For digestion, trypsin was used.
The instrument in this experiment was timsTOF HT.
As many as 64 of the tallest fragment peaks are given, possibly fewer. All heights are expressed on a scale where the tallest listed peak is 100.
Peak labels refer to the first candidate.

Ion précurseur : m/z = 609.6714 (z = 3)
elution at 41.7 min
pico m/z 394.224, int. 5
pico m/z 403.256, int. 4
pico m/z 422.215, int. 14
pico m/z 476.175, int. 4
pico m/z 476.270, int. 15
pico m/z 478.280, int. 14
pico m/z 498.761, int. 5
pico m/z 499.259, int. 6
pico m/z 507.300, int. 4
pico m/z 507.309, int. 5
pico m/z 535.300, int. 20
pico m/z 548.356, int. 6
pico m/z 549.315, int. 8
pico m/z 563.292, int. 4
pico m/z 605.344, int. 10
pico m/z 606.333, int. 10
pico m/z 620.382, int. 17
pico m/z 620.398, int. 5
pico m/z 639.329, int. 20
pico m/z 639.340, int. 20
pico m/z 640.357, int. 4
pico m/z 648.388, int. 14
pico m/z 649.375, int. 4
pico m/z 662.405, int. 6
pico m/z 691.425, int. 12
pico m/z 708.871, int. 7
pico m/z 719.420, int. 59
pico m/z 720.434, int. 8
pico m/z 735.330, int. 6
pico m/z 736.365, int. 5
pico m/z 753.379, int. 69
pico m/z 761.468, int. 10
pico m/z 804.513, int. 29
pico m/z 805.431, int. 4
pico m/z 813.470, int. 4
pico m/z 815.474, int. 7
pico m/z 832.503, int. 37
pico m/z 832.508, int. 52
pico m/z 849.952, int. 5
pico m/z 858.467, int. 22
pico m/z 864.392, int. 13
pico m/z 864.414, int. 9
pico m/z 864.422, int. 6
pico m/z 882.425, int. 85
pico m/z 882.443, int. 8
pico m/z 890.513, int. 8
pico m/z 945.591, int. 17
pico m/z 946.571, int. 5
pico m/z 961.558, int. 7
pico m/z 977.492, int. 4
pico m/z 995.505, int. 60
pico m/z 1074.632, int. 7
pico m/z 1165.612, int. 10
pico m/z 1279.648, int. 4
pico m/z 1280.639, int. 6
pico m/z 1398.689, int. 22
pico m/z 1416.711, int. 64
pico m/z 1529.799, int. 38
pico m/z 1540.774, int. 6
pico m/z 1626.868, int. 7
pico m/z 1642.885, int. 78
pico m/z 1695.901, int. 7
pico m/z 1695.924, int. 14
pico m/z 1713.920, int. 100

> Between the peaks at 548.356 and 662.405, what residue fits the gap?
That is a gap of 114.049, so it matches asparagine (N) (residue mass 114.043).

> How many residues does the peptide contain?
Length: 16 residues.

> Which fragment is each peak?
1713.920: y(15); 882.425: y(7); 1642.885: y(14); 753.379: y(6); 1416.711: y(12); 995.505: y(8); 719.420: b(7); 1529.799: y(13); 832.503: b(8); 804.513: a(8); 1398.689: y(12)-H2O; 639.340: y(5); 945.591: b(9); 476.270: y(4); 478.280: IIHN internal; 422.215: IHNG internal; 691.425: a(7); 1165.612: y(10); 864.414: y(7)-H2O; 1074.632: b(10); 1695.901: y(15)-H2O; 815.474: b(8)-NH3; 548.356: b(5); 662.405: b(6); 977.492: y(8)-H2O; 1279.648: y(11)

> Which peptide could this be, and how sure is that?
IAIIHNGIIENYDTIK 99%

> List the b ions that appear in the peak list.
b5, b6, b7, b8, b9 and b10.

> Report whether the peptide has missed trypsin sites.
No.

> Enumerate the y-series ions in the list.
y4, y5, y6, y7, y8, y10, y11, y12, y13, y14 and y15.

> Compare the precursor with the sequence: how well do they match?
Referenced to the computed m/z of 609.6719, the error is -0.8 ppm.